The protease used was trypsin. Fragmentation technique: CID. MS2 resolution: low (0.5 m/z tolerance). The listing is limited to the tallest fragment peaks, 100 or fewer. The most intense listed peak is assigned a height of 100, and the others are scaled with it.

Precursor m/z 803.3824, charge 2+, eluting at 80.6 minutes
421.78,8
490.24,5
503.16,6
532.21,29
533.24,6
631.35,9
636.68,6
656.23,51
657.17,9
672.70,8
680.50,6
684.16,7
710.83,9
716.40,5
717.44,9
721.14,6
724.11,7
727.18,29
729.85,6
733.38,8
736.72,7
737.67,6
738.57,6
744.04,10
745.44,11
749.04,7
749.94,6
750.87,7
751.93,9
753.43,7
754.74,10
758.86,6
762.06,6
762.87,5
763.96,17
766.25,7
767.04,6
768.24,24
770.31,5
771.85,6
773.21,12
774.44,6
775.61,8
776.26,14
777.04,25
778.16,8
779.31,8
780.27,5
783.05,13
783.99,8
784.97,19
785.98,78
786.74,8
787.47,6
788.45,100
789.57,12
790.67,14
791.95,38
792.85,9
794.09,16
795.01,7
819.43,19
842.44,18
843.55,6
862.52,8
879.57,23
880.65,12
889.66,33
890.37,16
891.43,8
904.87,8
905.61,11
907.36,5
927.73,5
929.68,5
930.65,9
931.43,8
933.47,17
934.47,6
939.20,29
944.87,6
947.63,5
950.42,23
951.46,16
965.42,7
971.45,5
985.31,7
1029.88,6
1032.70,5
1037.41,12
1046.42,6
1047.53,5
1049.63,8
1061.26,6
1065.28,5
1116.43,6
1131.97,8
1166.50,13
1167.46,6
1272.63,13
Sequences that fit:
1. NVLIEFYAPWC[+57.0215]GH | secure, 98%
PTMs: carbamidomethylation on C11
Calculated mass: 1604.7446 Da
Precursor mass error: +3.5 ppm
Explained intensity: 21%
Cleavages seen: 5 of 12
Cleavage: one end was not made by the enzyme
Ion assignments:
| m/z | ion |
|---|---|
| 656.23 | y5 |
| 657.17 | y5 13C |
| 716.40 | b6 |
| 727.18 | y6 |
| 862.52 | b7-17 |
| 879.57 | b7 |
| 880.65 | b7 13C |
| 890.37 | y7 |
| 891.43 | y7 13C |
| 933.47 | b8-17 |
| 934.47 | b8-17 13C |
| 950.42 | b8 |
| 951.46 | b8 13C |
| 1037.41 | y8 |
| 1166.50 | y9 |
| 1167.46 | y9 13C |